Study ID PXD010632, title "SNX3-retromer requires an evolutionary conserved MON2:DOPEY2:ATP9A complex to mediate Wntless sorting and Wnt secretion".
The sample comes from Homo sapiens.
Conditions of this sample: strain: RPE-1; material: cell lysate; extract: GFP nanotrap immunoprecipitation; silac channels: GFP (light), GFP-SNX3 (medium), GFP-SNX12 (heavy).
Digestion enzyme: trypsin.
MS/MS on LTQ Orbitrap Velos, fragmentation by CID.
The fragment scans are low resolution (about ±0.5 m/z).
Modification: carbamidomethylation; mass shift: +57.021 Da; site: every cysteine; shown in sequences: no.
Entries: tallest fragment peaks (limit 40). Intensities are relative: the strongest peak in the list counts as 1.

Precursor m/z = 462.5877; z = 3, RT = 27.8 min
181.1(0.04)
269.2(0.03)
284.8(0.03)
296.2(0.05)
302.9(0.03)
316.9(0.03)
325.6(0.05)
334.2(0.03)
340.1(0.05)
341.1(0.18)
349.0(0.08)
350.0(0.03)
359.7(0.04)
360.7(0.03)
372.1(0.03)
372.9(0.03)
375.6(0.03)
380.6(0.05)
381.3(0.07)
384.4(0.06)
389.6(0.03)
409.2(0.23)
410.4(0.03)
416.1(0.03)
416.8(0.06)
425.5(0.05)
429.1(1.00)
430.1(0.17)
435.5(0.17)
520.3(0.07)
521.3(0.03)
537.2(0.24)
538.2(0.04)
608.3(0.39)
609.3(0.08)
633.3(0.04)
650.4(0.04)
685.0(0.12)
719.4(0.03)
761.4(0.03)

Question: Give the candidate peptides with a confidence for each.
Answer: QK[Label:2H(4)]EM[Oxidation]LQAQLDR[Label:13C(6)], 99%

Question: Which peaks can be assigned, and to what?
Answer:
181.1,y1
296.2,y2
409.2,y3
410.4,y3 M+1
537.2,b4 or y4
608.3,y5
609.3,y5 M+1
633.3,b5-NH3
650.4,b5

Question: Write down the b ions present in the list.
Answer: b5.

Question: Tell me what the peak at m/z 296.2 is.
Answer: At m/z 296.2 the ion is y2, which denotes the last 2 residues (DR), charge 1+.

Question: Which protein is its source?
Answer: Stalled ribosome sensor GCN1 (GCN1, Q92616), residues 830 to 840.